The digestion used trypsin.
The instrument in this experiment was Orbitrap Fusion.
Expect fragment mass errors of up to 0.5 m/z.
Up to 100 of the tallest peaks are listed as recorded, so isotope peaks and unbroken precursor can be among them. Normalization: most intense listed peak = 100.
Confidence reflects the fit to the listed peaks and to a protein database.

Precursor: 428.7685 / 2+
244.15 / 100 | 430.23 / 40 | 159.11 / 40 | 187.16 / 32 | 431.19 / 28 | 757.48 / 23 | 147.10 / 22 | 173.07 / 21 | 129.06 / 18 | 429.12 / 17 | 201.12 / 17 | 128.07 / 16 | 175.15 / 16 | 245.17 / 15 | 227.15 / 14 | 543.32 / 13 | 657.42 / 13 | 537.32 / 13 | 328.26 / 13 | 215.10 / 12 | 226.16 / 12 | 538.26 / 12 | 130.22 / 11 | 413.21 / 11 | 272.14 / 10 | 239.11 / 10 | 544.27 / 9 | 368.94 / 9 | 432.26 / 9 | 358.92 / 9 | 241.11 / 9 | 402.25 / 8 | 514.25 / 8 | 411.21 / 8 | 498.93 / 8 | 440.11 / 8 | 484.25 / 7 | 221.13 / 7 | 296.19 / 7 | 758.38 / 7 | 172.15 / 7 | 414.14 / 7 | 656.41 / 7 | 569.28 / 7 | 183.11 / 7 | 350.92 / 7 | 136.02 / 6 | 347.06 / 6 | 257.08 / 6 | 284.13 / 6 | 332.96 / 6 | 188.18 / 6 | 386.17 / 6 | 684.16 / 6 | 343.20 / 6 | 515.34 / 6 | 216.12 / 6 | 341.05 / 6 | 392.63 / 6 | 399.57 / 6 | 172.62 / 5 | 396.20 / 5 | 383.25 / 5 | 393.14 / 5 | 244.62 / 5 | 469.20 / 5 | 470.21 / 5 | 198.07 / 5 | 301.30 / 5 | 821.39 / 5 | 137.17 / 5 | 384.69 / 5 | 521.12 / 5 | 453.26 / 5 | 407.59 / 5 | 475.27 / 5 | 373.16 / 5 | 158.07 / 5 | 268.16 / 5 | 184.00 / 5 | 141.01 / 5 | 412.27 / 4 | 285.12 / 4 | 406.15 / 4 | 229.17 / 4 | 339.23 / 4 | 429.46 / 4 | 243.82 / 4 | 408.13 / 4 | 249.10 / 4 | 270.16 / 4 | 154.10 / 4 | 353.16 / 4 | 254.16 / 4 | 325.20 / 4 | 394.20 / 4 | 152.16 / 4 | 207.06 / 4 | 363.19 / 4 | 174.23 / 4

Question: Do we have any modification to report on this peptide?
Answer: No, none to report.

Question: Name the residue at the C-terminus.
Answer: K, lysine.

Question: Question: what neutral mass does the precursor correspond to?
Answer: 855.522 Da, the result of (m/z minus 1.00728) times 2.

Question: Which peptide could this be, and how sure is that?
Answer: VTLIWPK, probability 0.95

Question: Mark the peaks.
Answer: 129.06 [y1-H2O] | 147.10 [y1] | 159.11 [W immonium] | 173.07 [a2] | 183.11 [b2-H2O] | 201.12 [b2] | 226.16 [y2-H2O] | 227.15 [y2-NH3] | 244.15 [y2] | 272.14 [y4++] | 296.19 [b3-H2O] | 413.21 [y3-NH3] | 543.32 [y4] | 656.41 [y5] | 757.48 [y6] | 758.38 [y6 isotope]

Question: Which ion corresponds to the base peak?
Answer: Identity of m/z 244.15: y2 - the last 2 residues (PK), charge 1+.

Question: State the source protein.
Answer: Glycosyl transferase, family 2 (Tery_3433, Q10YZ8), residues 119 to 125.